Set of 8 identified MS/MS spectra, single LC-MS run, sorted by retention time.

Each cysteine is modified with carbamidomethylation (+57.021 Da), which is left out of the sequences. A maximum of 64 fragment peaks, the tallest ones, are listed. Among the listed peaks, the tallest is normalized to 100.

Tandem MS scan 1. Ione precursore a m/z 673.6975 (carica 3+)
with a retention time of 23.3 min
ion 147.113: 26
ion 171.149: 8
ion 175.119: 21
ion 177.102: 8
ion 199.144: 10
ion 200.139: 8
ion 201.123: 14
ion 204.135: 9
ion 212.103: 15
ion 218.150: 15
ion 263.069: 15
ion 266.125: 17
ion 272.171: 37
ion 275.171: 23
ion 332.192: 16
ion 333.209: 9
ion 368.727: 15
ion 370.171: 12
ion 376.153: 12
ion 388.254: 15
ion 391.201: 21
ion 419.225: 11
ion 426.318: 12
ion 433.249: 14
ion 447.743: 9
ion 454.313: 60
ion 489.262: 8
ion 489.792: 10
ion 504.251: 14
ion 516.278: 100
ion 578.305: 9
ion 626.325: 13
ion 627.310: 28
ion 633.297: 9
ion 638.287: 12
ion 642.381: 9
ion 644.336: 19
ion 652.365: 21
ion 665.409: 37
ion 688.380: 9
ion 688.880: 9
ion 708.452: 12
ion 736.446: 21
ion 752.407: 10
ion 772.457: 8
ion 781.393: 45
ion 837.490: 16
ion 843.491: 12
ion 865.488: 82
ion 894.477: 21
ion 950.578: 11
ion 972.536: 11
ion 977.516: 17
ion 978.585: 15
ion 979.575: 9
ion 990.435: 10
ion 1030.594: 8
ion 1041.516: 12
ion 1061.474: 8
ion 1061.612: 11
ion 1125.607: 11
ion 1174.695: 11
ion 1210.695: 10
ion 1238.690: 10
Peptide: RLALPNAEIM(+15.99)IHQPSGGAK, secure, 99%
Mods: oxidation on M10 | Molecular formula: C87H147N27O26S | Protein match: ATP-dependent Clp protease proteolytic subunit (clpP, C7GE01) | Position in protein: 112-130 | Residues whose order the peaks leave open: R1-L4, P5-N6
Fragment ions: 147.11 [y1], 218.15 [y2], 275.17 [y3], 332.19 [y4], 419.23 [y5], 516.28 [y6], 644.34 [y7], 781.39 [y8], 391.20 [y8^2+], 894.48 [y9], 447.74 [y9^2+], 1041.52 [y10], 454.31 [b4], 665.41 [b6], 333.21 [b6^2+], 736.45 [b7], 368.73 [b7^2+], 865.49 [b8], 433.25 [b8^2+], 489.79 [b9^2+], 1125.61 [b10], 1238.69 [b11], 688.38 [b12^2+], 752.41 [b13^2+], 200.14 [y2-H2O], 201.12 [y2-NH3], 626.33 [y7-H2O], 627.31 [y7-NH3], 977.52 [y10-CH4SO], 1061.61 [b10-CH4SO], 1174.70 [b11-CH4SO], 426.32 [a4], 708.45 [a7], 837.49 [a8], 1210.70 [a11], 652.37 [precursor-CH4SO^3+], 212.10 [int(PN)], 266.13 [int(HQ)], 370.17 [int(QPSG)], 688.88 [b12^2+ M+1]
Likely also present: M(+15.99)DLSNLQAAAGSAHSDNFR/3 at m/z 674.31, with 175.12 [y1], 263.07 [b2], 376.15 [b3], 638.29 [y5], 990.44 [y9], 1061.47 [y10]

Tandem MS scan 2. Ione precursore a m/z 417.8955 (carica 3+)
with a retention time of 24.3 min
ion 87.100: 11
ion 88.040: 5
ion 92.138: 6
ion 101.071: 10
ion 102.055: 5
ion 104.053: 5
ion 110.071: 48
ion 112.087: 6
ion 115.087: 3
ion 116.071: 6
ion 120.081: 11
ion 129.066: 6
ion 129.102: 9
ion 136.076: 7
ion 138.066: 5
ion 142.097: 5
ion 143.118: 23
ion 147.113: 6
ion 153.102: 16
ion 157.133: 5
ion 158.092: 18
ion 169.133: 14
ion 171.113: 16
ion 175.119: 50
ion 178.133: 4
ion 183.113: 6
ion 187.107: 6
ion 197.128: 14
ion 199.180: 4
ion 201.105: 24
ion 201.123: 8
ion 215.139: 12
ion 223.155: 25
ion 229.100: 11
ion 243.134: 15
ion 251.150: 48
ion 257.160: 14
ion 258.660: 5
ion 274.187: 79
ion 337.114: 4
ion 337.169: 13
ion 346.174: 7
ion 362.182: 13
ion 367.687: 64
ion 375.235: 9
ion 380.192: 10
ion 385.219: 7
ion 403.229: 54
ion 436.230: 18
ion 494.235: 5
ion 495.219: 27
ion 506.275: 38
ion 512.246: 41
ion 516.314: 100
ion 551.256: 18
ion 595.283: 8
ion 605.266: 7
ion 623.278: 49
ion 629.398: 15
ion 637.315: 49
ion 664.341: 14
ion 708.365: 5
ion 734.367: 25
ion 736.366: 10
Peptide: HLEDQILEVR, secure, 99%
Mods: none | Molecular formula: C54H90N16O18 | Protein match: Transcription termination/antitermination protein NusG (nusG, C7G6S7) | Position in protein: 31-40 | Residues whose order the peaks leave open: H1-L2
Fragment ions: 175.12 [y1], 274.19 [y2], 403.23 [y3], 516.31 [y4], 258.66 [y4^2+], 629.40 [y5], 251.15 [b2], 380.19 [b3], 495.22 [b4], 623.28 [b5], 736.37 [b6], 158.09 [y1-NH3], 257.16 [y2-NH3], 385.22 [y3-H2O], 362.18 [b3-H2O], 605.27 [b5-H2O], 223.16 [a2], 595.28 [a5], 708.37 [a6], 215.14 [int(LE-CO)], 243.13 [int(LE)], 88.04 [imm D], 101.07 [imm Q], 102.06 [imm E], 110.07 [imm H], 112.09 [imm R-NH3]

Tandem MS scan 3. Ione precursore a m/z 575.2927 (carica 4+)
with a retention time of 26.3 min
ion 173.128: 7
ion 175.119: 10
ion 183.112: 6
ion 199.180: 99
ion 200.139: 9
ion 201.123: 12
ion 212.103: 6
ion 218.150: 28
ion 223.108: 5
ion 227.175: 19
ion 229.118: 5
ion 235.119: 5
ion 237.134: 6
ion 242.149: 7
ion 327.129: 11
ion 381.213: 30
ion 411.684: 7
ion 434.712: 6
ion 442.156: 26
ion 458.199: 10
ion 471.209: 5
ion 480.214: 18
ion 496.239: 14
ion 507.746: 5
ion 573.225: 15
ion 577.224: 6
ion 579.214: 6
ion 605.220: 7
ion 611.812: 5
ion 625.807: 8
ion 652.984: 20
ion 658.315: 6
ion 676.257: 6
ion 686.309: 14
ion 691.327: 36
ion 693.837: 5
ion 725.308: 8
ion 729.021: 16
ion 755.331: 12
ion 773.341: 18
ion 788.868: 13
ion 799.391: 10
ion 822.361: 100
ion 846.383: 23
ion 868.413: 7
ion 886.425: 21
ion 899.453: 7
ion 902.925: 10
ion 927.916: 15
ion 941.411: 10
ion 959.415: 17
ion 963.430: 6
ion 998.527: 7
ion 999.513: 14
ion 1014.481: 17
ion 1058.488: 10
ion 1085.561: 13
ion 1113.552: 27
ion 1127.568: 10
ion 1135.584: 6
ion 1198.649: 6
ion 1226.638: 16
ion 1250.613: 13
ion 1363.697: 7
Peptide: IIDARDDLSIQVHPNDDYAK, secure, 99%
Mods: none | Molecular formula: C99H156N28O35 | Residues whose order the peaks leave open: A4-D7, I10-Q11, N15-D16, A19-K20
Fragment ions: 218.15 [y2], 381.21 [y3], 496.24 [y4], 725.31 [y6], 822.36 [y7], 411.68 [y7^2+], 959.42 [y8], 480.21 [y8^2+], 1058.49 [y9], 693.84 [y12^2+], 652.98 [y17^3+], 691.33 [y18^3+], 729.02 [y19^3+], 227.18 [b2], 799.39 [b7], 999.51 [b9], 200.14 [y2-H2O], 201.12 [y2-NH3], 941.41 [y8-H2O], 471.21 [y8-H2O^2+], 199.18 [a2], 212.10 [int(PN)], 229.12 [int(ID)], 235.12 [int(HP)], 237.13 [int(VH)], 242.15 [int(IQ)], 327.13 [int(PND)], 442.16 [int(PNDD)], 458.20 [int(DARD)], 605.22 [int(PNDDY)], 676.26 [int(PNDDYA)]

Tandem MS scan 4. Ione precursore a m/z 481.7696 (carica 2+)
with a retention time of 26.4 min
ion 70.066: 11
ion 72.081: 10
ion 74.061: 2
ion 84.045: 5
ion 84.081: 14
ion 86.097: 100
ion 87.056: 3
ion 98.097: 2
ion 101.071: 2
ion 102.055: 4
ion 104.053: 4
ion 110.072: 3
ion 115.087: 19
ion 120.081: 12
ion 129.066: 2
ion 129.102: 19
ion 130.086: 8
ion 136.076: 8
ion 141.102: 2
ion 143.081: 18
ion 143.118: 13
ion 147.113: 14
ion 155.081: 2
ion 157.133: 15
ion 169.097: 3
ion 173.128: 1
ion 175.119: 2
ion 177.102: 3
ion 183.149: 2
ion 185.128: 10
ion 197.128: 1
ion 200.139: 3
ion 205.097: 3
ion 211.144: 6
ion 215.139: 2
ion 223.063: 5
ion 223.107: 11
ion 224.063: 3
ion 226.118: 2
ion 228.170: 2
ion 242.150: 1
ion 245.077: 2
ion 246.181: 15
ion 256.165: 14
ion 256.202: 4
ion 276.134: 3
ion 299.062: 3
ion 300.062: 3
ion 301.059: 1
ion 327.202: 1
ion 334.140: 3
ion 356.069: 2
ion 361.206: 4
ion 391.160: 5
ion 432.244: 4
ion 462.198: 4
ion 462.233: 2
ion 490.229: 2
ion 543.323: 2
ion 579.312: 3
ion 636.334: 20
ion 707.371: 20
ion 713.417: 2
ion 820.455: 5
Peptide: AALAGFADVK, secure, 99%
Mods: none | Molecular formula: C44H71N11O13 | Protein match: Threonine synthase (thrC, C7GDG6) | Position in protein: 149-158 | Residues whose order the peaks leave open: none
Fragment ions: 147.11 [y1], 246.18 [y2], 361.21 [y3], 432.24 [y4], 579.31 [y5], 636.33 [y6], 707.37 [y7], 820.46 [y8], 143.08 [b2], 256.17 [b3], 327.20 [b4], 129.10 [y1-H2O], 130.09 [y1-NH3], 115.09 [a2], 228.17 [a3], 101.07 [int(AG-CO)], 129.07 [int(AG)], 157.13 [int(AL-CO)], 177.10 [int(GF-CO)], 185.13 [int(AL)], 205.10 [int(GF)], 242.15 [int(LAG)], 276.13 [int(AGF)], 334.14 [int(FAD)], 391.16 [int(GFAD)], 72.08 [imm V], 84.08 [imm K-NH3], 86.10 [imm L/I], 120.08 [imm F]

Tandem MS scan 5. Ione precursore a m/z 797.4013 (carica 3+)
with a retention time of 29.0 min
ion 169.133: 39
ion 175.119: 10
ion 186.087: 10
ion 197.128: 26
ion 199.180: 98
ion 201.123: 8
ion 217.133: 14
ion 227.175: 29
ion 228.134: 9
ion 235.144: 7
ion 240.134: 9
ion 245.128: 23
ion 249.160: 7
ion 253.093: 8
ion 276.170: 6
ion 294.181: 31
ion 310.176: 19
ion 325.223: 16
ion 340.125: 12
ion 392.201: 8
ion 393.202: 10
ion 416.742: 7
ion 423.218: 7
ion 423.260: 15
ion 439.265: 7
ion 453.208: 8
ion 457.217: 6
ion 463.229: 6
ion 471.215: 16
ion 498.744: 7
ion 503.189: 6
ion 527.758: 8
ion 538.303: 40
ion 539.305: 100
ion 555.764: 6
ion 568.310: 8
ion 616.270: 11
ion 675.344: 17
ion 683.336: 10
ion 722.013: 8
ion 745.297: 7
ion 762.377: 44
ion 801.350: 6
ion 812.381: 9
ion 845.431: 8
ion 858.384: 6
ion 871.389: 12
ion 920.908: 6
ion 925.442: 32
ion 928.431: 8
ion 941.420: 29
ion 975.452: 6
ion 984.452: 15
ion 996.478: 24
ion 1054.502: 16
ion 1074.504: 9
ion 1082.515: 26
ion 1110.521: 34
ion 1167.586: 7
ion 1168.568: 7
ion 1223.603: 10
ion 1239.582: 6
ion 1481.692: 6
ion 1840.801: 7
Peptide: ILPVKNEDEELNAYSHDLYK, secure, 99%
Mods: none | Molecular formula: C107H164N26O36 | Protein match: Threonine--tRNA ligase (thrS, C7G5W0) | Position in protein: 489-508 | Residues whose order the peaks leave open: P3-D8, H16-D17, Y19-K20
Fragment ions: 310.18 [y2], 423.26 [y3], 675.34 [y5], 762.38 [y6], 925.44 [y7], 463.23 [y7^2+], 996.48 [y8], 498.74 [y8^2+], 1110.52 [y9], 555.76 [y9^2+], 1223.60 [y10], 1481.69 [y12], 1082.52 [y18^2+], 722.01 [y18^3+], 227.18 [b2], 1167.59 [b10], 199.18 [a2], 325.22 [int(PVK)], 340.13 [int(SHD)], 439.27 [int(PVKN)], 453.21 [int(SHDL)], 503.19 [int(YSHD)], 568.31 [int(PVKNE)], 683.34 [int(PVKNED)]

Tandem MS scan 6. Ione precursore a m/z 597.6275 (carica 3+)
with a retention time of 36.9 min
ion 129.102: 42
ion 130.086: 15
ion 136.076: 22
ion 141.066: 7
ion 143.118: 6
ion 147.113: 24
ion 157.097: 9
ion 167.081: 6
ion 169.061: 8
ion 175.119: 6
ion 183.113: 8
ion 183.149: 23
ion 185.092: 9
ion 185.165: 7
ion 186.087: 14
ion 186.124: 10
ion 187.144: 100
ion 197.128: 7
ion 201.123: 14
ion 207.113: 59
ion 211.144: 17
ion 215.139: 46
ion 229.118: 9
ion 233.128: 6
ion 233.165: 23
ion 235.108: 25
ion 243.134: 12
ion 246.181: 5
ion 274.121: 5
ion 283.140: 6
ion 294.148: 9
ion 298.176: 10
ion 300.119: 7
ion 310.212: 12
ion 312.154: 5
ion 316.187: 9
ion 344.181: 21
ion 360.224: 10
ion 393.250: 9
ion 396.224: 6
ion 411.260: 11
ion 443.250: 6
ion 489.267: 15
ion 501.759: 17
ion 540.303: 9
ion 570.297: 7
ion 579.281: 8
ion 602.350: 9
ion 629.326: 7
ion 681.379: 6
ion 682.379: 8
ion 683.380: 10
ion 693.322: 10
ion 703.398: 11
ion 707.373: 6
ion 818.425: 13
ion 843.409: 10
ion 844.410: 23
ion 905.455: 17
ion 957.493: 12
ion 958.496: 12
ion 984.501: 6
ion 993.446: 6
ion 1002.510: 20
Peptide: ANPIVTIEMENGDIM(+15.99)K, probable, 90%
Mods: oxidation on M15 | Molecular formula: C75H127N19O27S2 | Protein match: Peptidyl-prolyl cis-trans isomerase (ppiB, C7G6M5) | Position in protein: 2-17 | Residues whose order the peaks leave open: A1-N2, V5-E10, G12-I14
Fragment ions: 147.11 [y1], 294.15 [y2], 579.28 [y5], 693.32 [y6], 186.09 [b2], 283.14 [b3], 396.22 [b4], 129.10 [y1-H2O], 130.09 [y1-NH3], 629.33 [y6-CH4SO], 169.06 [b2-NH3]

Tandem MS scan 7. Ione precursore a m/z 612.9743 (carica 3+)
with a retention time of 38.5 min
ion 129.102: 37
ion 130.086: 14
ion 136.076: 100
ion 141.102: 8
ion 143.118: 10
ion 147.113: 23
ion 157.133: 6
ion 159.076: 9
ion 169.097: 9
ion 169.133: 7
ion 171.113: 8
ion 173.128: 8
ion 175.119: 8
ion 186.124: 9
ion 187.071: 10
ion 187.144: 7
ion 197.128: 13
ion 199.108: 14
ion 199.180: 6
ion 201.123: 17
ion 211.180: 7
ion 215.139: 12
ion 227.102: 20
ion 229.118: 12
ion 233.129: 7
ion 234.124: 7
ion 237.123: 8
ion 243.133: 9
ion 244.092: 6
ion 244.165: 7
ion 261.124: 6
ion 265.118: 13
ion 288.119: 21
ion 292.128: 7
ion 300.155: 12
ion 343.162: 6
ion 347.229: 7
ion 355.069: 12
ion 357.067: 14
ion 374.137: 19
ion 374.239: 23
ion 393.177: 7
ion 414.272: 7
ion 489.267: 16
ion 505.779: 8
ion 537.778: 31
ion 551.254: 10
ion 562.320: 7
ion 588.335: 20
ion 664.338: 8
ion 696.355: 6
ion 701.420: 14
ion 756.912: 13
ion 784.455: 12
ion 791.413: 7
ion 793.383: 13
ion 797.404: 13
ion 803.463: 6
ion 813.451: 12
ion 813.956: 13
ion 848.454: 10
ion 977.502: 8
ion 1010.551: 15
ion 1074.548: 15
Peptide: GAYTGEIAPEM(+15.99)LVDAGVK, secure, 99%
Mods: oxidation on M11 | Molecular formula: C80H129N19O28S | Protein match: Triosephosphate isomerase (tpiA, C7GDN1) | Position in protein: 72-89 | Residues whose order the peaks leave open: G1-Y3, G5-A8, A15-V17
Fragment ions: 147.11 [y1], 374.24 [y4], 489.27 [y5], 588.34 [y6], 701.42 [y7], 848.45 [y8], 977.50 [y9], 1074.55 [y10], 537.78 [y10^2+], 292.13 [b3], 393.18 [b4], 129.10 [y1-H2O], 130.09 [y1-NH3], 784.46 [y8-CH4SO], 1010.55 [y10-CH4SO], 505.78 [y10-CH4SO^2+], 244.09 [int(DAG)], 288.12 [int(TGE)], 300.16 [int(GEI)], 343.16 [int(VDAG)], 374.14 [int(PEM(+15.99))], 136.08 [imm Y]

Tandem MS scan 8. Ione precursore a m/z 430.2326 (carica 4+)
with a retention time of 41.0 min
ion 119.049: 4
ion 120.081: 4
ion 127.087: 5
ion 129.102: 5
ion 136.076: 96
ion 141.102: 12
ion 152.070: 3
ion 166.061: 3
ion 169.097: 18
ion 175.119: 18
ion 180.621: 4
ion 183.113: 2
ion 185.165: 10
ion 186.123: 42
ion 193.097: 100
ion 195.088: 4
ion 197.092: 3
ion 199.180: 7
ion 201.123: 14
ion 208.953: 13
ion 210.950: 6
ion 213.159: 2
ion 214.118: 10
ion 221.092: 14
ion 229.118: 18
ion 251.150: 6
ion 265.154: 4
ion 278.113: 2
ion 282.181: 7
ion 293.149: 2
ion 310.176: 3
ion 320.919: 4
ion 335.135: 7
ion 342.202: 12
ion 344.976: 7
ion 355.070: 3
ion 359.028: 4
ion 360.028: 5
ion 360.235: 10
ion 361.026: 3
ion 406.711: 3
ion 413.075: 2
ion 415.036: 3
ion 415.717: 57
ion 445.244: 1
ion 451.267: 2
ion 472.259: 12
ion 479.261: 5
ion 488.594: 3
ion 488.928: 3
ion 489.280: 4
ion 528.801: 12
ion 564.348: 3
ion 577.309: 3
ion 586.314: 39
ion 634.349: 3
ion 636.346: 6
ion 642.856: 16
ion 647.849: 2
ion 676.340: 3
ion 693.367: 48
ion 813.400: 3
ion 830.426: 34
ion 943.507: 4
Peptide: GYNVIDLIHGFEGKR, secure, 99%
Mods: none | Molecular formula: C78H120N22O22 | Protein match: Citrate synthase (prpC_1, C7G7Y8) | Position in protein: 77-91 | Residues whose order the peaks leave open: G1-Y2, G13-K14
Fragment ions: 175.12 [y1], 360.24 [y3], 180.62 [y3^2+], 489.28 [y4], 636.35 [y5], 693.37 [y6], 830.43 [y7], 415.72 [y7^2+], 943.51 [y8], 472.26 [y8^2+], 528.80 [y9^2+], 586.31 [y10^2+], 642.86 [y11^2+], 221.09 [b2], 335.14 [b3], 676.34 [y6-NH3], 813.40 [y7-NH3], 406.71 [y7-H2O^2+], 577.31 [y10-H2O^2+], 634.35 [y11-NH3^2+], 193.10 [a2], 185.17 [int(VI-CO)], 186.12 [int(GK)], 195.09 [int(HG)], 201.12 [int(ID-CO)], 213.16 [int(VI)], 214.12 [int(NV)], 229.12 [int(ID)], 251.15 [int(IH)], 278.11 [int(YN)], 342.20 [int(IDL)], 479.26 [int(DLIH)], 120.08 [imm F], 136.08 [imm Y]

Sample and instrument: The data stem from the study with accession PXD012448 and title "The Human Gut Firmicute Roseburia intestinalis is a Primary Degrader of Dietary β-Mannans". The sample is from Roseburia intestinalis L1-82. The sample: strain: L1-82; genome: PRJNA30005; medium: YCFA with 0.5% glucose; time: mid-exponential phase. Proteins were cut into peptides with trypsin. The instrument was Q Exactive, and the fragmentation method was HCD.